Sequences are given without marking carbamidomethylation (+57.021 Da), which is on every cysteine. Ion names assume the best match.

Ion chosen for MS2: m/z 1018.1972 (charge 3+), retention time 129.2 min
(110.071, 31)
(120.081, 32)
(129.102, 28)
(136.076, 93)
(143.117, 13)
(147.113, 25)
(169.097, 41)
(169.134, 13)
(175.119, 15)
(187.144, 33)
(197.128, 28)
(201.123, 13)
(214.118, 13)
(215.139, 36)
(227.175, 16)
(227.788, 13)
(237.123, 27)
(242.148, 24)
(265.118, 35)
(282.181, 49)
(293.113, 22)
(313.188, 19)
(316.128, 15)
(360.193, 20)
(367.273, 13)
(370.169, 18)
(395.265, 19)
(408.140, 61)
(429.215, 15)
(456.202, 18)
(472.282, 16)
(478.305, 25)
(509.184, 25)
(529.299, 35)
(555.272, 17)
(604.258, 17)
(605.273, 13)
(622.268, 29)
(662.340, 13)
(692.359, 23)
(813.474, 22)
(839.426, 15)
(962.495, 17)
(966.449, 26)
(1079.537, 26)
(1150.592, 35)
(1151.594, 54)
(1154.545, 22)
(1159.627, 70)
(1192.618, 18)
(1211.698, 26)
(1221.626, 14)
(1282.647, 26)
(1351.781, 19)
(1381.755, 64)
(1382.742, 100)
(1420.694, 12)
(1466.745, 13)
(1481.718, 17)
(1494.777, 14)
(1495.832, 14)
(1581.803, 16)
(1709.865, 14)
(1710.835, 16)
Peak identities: 120.081 is immonium F, 129.102 is y1-H2O, 136.076 is immonium Y, 147.113 is y1, 187.144 is a2, 197.128 is b2-H2O, 215.139 is b2, 282.181 is internal LPA, 360.193 is b3-H2O, 395.265 is internal LPAI, 408.140 is internal YED, 472.282 is y4, 529.299 is y5, 604.258 is b5-H2O, 622.268 is b5, 692.359 is y6, 839.426 is y7, 962.495 is y17++, 1154.545 is y10, 1159.627 is y21++, 1282.647 is y11, 1466.745 is y13, 1581.803 is y14, 1709.865 is y15
Potential peptides: {"ITYEDLPAIITIQDAIKNNSFYGPEVK": "99%"}
Modifications: none
Calculated monoisotopic mass: 3051.5805 Da
Precursor mass error: -3.5 ppm
Intensity explained: 44%
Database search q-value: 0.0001
Organism: Mus musculus

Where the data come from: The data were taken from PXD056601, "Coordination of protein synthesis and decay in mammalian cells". Material from Mus musculus was analysed. The enzyme used for digestion was trypsin. Fragmentation was carried out by HCD, with Orbitrap Exploris 480 as the instrument.